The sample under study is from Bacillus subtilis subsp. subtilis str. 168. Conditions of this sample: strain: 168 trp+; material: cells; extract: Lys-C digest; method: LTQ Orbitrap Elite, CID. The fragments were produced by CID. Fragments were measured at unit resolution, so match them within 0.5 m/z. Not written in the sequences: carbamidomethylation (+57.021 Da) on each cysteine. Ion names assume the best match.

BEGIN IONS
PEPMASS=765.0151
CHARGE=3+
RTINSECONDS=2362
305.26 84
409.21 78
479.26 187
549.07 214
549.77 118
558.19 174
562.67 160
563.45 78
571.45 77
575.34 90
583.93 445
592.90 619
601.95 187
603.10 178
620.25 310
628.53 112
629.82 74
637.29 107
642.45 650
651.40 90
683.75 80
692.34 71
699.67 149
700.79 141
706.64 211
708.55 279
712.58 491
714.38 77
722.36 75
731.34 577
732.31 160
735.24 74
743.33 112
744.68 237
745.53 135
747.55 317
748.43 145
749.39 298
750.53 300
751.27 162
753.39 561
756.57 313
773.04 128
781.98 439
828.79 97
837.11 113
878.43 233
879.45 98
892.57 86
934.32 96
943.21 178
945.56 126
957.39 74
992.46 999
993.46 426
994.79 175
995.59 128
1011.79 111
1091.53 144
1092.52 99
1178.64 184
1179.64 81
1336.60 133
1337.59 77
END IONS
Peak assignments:
m/z 305.26: y3
m/z 620.25: y6
m/z 749.39: y7
m/z 878.43: y8
m/z 992.46: y9
m/z 1091.53: y10
m/z 1178.64: y11
m/z 1336.60: y13
m/z 781.98: y15 2+
m/z 943.21: y18 2+
m/z 1011.79: y19 2+
m/z 712.58: y20 3+
m/z 409.21: b3
m/z 731.34: b6
m/z 957.39: b8
m/z 479.26: b8 2+
m/z 558.19: b10 2+
m/z 601.95: b11 2+
m/z 651.40: b12 2+
m/z 708.55: b13 2+
m/z 945.56: b17 2+
m/z 714.38: b6-NH3
m/z 592.90: b11-H2O 2+
m/z 642.45: b12-H2O 2+
m/z 773.04: b14 2+ or y15-H2O 2+
m/z 879.45: y8 13C
m/z 993.46: y9 13C
m/z 1092.52: y10 13C
m/z 1179.64: y11 13C
m/z 1337.59: y13 13C
Hits:
- [Carbamyl]-DLHGHQPEGTSVNEESEVSAK [favoured, 80%]
Precursor neutral mass: 2292.023 Da